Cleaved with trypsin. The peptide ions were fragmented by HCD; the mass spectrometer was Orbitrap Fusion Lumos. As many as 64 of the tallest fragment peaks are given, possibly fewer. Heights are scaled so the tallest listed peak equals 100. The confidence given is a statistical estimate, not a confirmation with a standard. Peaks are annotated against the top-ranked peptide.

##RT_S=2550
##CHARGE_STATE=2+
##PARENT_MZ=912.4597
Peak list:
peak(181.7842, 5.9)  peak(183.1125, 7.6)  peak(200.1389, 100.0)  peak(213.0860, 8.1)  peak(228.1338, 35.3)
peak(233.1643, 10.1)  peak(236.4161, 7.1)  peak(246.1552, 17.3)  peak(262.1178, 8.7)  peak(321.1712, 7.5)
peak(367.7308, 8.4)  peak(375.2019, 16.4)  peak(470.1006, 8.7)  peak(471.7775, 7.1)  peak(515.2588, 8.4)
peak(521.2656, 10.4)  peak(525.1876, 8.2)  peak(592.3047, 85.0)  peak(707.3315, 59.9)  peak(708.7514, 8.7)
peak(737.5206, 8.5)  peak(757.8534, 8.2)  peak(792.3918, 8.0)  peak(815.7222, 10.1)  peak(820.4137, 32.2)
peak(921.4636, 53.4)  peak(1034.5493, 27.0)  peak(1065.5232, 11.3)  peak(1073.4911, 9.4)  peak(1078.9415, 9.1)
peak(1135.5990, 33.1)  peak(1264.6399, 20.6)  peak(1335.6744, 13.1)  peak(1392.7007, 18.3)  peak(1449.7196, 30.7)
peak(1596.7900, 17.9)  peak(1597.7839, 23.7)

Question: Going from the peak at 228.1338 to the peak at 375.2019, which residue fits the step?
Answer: It works out to 147.0681, which fits phenylalanine (F) (residue mass 147.0684).

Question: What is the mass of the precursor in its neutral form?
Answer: 1822.905 Da, the result of (m/z minus 1.00728) times 2.

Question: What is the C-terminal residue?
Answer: Arginine, symbol R.

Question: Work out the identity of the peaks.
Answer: y5 521.2656 | y6 592.3047 | y7 707.3315 | y8 820.4137 | y9 921.4636 | y10 1034.5493 | y11 1135.5990 | y12 1264.6399 | y13 1335.6744 | y14 1392.7007 | y15 1449.7196 | y16 1596.7900 | b2 228.1338 | b3 375.2019 | a2 200.1389 | internal-FGG 262.1178 | y16 iso1 1597.7839

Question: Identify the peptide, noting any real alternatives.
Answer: NIFGGAETLTIN(+0.98)ASTGTR
How sure: firm, 99%

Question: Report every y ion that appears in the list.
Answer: y5, y6, y7, y8, y9, y10, y11, y12, y13, y14, y15 and y16.

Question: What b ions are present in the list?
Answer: b2 and b3.

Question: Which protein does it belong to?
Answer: Putative mitochondrial outer membrane beta-barrel protein (CTHT_0046540, G0S9N6, Chaetomium thermophilum), residues 162 to 179.